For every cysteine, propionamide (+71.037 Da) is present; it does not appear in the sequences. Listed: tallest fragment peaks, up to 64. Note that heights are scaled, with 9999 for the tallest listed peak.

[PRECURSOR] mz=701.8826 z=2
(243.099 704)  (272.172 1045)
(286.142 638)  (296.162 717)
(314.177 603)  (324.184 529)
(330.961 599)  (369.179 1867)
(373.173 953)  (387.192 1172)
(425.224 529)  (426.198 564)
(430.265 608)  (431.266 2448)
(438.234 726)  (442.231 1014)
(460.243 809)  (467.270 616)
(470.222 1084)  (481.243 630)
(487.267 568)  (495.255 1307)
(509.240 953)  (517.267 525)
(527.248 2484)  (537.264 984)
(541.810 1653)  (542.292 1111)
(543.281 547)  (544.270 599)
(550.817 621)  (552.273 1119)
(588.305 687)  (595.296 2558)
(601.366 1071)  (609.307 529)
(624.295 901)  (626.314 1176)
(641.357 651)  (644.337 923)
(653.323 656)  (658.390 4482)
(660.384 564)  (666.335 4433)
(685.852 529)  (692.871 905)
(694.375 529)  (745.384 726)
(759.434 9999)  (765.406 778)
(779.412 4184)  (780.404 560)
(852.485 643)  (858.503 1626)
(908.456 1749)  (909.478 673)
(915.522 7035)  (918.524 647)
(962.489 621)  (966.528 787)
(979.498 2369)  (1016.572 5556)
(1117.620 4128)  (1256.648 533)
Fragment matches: 431.266 -> y4+; 601.366 -> y6+; 658.390 -> y7+; 759.434 -> y8+; 858.503 -> y9+; 915.522 -> y10+; 1016.572 -> y11+; 1117.620 -> y12+; 286.142 -> b3+; 387.192 -> b4+; 644.337 -> b7+; 745.384 -> b8+; 1256.648 -> b14+; 641.357 -> y7-NH3+; 369.179 -> b4-H2O+; 470.222 -> b5-H2O+; 527.248 -> b6-H2O+; 626.314 -> b7-H2O+; 692.871 -> parent-H2O++
Best hit: DAVTTGVTGAVNVAK, 99%
PTMs: none; Precursor error: +3.1 ppm; Explained intensity: 52%; Bond coverage: 9 of 14; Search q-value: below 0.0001; Protein's organism: Homo sapiens; Measured neutral mass: 1401.751 Da; Order not shown by the fragments: D1-V3, A10-V11, N12-A14

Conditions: The sample comes from Homo sapiens. Sample conditions: material: cerebral cortex; clinical group: Alzheimer disease; extract: sarkosyl-insoluble fraction. Enzymatic digestion was performed using trypsin. Instrument = timsTOF Pro.